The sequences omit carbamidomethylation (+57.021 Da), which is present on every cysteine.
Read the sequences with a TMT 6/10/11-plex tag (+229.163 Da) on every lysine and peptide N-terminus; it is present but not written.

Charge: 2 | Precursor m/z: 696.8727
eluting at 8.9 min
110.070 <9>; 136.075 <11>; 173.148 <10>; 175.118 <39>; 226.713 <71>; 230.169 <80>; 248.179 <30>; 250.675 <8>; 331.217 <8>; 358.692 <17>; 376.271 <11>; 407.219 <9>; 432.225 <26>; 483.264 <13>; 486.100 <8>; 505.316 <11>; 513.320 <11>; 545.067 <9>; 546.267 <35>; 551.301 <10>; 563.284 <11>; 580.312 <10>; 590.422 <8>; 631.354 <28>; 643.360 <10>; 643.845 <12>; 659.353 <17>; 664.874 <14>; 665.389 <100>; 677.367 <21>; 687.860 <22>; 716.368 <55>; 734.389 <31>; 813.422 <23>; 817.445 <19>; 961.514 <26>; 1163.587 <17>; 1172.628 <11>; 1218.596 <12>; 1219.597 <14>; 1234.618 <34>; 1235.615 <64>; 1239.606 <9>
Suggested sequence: SDNIGPPPPNR
Chance of being right: 99%
PTMs: only the fixed ones | Molecular formula: C57[13C]4H98N17[15N]O19 | Monoisotopic mass: 1391.7360 Da | Explained intensity: 44% | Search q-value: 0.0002 | Order not fixed by the main ion series: S1-D2, P8-N10
Peak labels: 175.118 -> y1 | 483.264 -> y4 | 580.312 -> y5 | 677.367 -> y6 | 734.389 -> y7 | 961.514 -> y9 | 432.225 -> b2 | 546.267 -> b3 | 659.353 -> b4 | 716.368 -> b5 | 813.422 -> b6 | 563.284 -> y5-NH3 | 631.354 -> a4 | 687.860 -> precursor-H2O++ | 230.169 -> intact tag

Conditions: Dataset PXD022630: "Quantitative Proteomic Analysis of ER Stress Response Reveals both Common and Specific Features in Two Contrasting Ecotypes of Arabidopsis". Organism(s): Arabidopsis thaliana. The sample: material: whole seedlings. Proteolysis was carried out with trypsin. Fragmentation by HCD; spectra measured on Q Exactive.